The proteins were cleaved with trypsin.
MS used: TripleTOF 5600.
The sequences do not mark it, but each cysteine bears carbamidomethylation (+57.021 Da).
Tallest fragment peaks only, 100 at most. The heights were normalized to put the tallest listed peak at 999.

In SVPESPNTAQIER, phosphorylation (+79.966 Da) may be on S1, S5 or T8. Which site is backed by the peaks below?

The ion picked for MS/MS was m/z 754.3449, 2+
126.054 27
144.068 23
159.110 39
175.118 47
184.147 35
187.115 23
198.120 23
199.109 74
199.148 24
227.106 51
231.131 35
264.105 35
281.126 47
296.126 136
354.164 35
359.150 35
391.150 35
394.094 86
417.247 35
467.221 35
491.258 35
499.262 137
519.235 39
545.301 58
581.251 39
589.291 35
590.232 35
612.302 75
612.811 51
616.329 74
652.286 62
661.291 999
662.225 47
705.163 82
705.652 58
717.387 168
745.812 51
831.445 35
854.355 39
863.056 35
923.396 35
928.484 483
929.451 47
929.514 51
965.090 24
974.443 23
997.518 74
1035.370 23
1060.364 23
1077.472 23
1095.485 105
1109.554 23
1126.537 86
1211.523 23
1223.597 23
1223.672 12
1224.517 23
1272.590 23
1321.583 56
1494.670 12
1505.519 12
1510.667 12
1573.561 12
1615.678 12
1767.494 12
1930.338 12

The site that agrees with y6 at 717.387, y7 at 831.445 and y8 at 928.484 is S5 and not T8. Supporting ion data: y11²⁺ at 661.291, y9 at 1095.485 and y11 at 1321.583. Fit: S5, not S1. Answer: S5 (SVPES[+79.9663]PNTAQIER).

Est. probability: 0.99
Interpreted peaks:
| m/z | ion |
|---|---|
| 661.29 | y11²⁺ |
| 928.48 | y8 |
| 717.39 | y6 |
| 499.26 | y9-H3PO4²⁺ |
| 1095.49 | y9 |
| 1126.54 | y10-H3PO4 |
| 612.30 | y11-H3PO4²⁺ |
| 997.52 | y9-H3PO4 |
| 652.29 | y11-H2O²⁺ |
| 545.30 | y4 |
| 1321.58 | y11 |
| 175.12 | y1 |
| 417.25 | y3 |
| 831.45 | y7 |
| 1077.47 | y9-H2O |
| 1223.60 | y11-H3PO4 |
| 1224.52 | y10 |